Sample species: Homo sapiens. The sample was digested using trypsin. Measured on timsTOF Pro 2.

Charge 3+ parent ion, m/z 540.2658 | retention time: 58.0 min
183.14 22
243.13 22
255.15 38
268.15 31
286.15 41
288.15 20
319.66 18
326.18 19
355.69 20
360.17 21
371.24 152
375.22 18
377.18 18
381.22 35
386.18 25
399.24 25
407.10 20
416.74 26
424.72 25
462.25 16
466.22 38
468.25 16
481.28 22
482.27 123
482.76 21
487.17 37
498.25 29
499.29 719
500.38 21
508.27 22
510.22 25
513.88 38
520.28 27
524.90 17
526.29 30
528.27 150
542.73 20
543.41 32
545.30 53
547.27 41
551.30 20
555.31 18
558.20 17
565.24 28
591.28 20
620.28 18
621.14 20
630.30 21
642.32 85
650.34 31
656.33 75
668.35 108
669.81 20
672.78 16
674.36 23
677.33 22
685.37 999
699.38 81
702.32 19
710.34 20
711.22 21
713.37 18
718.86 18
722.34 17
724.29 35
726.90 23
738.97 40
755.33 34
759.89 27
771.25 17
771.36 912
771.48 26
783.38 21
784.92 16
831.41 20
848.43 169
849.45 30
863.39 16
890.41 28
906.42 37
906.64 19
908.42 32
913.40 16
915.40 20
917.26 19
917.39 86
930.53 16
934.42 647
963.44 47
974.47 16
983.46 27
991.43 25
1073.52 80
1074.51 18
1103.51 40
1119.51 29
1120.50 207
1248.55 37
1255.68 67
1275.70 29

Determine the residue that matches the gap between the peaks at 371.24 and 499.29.
The gap is 128.05, which matches glutamine (Q), residue mass 128.06.

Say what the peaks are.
{"685.37": "y5", "771.36": "b6", "499.29": "y4", "934.42": "b7", "1120.50": "b8", "848.43": "y6", "371.24": "y3", "528.27": "b4", "482.27": "y4-NH3", "668.35": "y5-NH3", "917.39": "b7-NH3", "1073.52": "y8-H2O", "656.33": "b5", "286.15": "b2", "255.15": "y2-NH3", "1248.55": "b9", "381.22": "b3-H2O", "386.18": "b6++", "399.24": "b3", "424.72": "y6++", "481.28": "y4-H2O", "831.41": "y6-NH3", "1074.51": "y8-NH3", "377.18": "b6-H2O++", "319.66": "b5-H2O++"}

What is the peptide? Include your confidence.
ERIEQDYWQVPR
Certainty: 0.98

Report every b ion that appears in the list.
b2, b3, b4, b5, b6, b7, b8 and b9.

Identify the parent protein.
Guanylate-binding protein 6 (GBP6, Q6ZN66), residues 440 to 451.

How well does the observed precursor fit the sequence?
The calculated value is m/z 540.2706, and the resulting error is -8.9 ppm.

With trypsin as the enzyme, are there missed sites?
1 in total, after R2.